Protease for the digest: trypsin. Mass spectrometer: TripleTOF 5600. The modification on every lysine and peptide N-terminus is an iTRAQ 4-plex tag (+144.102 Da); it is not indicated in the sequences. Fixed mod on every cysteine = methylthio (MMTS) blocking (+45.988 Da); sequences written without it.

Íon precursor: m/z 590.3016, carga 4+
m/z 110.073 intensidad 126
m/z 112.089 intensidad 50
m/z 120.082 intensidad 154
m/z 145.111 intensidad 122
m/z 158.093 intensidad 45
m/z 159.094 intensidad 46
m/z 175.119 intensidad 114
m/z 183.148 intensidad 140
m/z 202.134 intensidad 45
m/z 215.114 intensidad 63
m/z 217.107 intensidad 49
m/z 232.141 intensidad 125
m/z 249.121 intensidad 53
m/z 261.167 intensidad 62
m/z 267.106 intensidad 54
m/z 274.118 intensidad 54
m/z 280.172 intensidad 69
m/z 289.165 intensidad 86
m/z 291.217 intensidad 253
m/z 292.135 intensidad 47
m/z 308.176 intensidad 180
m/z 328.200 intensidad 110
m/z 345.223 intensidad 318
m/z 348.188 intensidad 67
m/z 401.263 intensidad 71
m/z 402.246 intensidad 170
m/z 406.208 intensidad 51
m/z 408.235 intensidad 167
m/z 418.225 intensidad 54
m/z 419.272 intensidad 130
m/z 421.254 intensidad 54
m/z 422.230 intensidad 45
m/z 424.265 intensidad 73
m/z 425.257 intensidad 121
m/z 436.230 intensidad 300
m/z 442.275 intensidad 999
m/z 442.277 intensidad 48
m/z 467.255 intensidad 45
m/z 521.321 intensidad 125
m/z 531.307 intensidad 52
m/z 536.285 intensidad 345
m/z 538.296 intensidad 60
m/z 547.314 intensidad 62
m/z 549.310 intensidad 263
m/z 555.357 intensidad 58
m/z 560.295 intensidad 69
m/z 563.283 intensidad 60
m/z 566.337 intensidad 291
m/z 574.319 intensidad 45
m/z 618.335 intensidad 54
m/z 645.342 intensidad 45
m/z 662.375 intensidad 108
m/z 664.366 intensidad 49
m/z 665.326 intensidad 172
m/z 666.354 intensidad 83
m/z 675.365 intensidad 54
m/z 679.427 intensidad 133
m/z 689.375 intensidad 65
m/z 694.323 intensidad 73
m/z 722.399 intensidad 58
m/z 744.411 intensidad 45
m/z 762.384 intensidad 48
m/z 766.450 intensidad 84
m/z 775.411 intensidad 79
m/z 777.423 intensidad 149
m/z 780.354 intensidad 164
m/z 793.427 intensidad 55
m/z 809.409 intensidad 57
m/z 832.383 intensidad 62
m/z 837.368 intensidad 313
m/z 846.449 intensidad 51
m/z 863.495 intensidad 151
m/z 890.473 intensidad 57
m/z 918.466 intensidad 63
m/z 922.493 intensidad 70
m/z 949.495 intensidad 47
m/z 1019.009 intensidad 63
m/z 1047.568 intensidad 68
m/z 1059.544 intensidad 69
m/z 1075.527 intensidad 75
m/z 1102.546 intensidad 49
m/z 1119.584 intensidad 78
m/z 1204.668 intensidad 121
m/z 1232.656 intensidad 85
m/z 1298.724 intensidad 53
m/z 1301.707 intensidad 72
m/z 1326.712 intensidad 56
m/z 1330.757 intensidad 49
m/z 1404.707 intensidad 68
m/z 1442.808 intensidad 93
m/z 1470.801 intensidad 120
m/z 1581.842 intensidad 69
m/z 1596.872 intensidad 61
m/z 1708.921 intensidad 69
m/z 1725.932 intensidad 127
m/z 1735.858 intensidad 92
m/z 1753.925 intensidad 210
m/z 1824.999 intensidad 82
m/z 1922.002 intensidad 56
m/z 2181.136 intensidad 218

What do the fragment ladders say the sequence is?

For the precursor at m/z 590.3016 in charge state 4+, the neutral mass is 2357.177 Da.

y ladder, read from the C-terminal end, beginning with water plus a proton (19.018):
y1 291.217: +272.199 = K(+144.10)
y2 419.272: +128.055 = Q
y3 566.337: +147.065 = F
y4 679.427: +113.090 = L/I
y5 766.450: +87.023 = S
y6 863.495: +97.045 = P
From the last y ion to the whole peptide (MH+): 1494.69 = a gap of unknown composition

The b series is read from the N-terminus and starts from a proton (1.007):
b1 308.176: +307.169 = Y with the terminal +144.10
b2 421.254: +113.078 = L/I
b3 536.285: +115.031 = D
b4 665.326: +129.041 = E
b5 780.354: +115.028 = D
b6 837.368: +57.014 = G

b 837.368 plus y 863.495 differs from the neutral mass plus two protons by 658.33 = a gap of unknown composition

What the steps support is YLDEDG[658.33]PSLFQK; they leave the rest open. Leu and Ile weigh the same, so both are written L.

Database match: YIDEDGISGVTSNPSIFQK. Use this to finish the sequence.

658.33 = ISGVTSN (calculated 658.329)
Calculated mass 2357.199 Da; observed 2357.177 Da.

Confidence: 99%
Explained peaks:
- immonium F, 120.08
- tag ion, 145.11
- a1, 280.17
- y1, 291.22
- b1, 308.18
- y2-H2O, 401.26
- y2-NH3, 402.25
- y2, 419.27
- b2, 421.25
- b3, 536.29
- y3-NH3, 549.31
- y3, 566.34
- y9-H2O++, 574.32
- b4, 665.33
- y4, 679.43
- y5, 766.45
- b5, 780.35
- b6, 837.37
- y6, 863.50
- y8-NH3, 1047.57